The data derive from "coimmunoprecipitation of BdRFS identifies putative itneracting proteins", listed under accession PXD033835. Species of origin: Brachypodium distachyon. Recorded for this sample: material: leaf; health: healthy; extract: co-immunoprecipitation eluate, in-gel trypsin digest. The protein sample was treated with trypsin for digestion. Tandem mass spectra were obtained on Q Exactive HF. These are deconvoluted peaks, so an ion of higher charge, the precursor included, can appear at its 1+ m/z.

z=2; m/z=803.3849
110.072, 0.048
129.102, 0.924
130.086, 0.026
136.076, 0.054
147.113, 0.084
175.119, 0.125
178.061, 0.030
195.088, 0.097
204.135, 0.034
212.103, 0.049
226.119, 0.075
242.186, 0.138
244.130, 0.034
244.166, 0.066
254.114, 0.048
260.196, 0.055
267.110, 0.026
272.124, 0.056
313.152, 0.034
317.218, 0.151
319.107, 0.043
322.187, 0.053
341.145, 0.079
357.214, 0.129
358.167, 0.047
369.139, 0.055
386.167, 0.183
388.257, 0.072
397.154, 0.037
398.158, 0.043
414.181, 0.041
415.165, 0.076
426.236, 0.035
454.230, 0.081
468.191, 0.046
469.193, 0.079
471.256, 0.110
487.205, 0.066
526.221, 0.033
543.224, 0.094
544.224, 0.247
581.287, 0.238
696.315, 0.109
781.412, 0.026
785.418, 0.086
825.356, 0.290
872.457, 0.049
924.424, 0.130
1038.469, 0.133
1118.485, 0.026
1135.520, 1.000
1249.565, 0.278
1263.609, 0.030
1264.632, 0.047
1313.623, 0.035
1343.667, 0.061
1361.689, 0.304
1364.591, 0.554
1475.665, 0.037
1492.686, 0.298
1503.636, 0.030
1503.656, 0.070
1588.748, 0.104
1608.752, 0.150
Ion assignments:
m/z 175.119: y1
m/z 322.187: y2
m/z 581.287: y4
m/z 696.315: y5
m/z 825.356: y6
m/z 924.424: y7
m/z 1038.469: y8
m/z 1135.520: y9
m/z 1249.565: y10
m/z 1364.591: y11
m/z 1492.686: y12
m/z 242.186: b2
m/z 357.214: b3
m/z 471.256: b4
m/z 1118.485: y9-NH3
m/z 1475.665: y12-NH3
m/z 454.230: b4-NH3
m/z 212.103: internal-NP
m/z 244.130: internal-KD
Ranked matches:
* IKDNPNVEDC[Carbamidomethyl]VFR (confidence 99%)
Mods: carbamidomethylation on C10
Calculated monoisotopic mass: 1604.7617 Da
Bonds covered: 11 of 12
Protein match: peptidylprolyl isomerase (LOC100824311, I1I6Q4)
Location: 233-245
Protein's organism: Brachypodium distachyon
Precursor neutral mass: 1604.755 Da
Order not shown by the fragments: C10-V11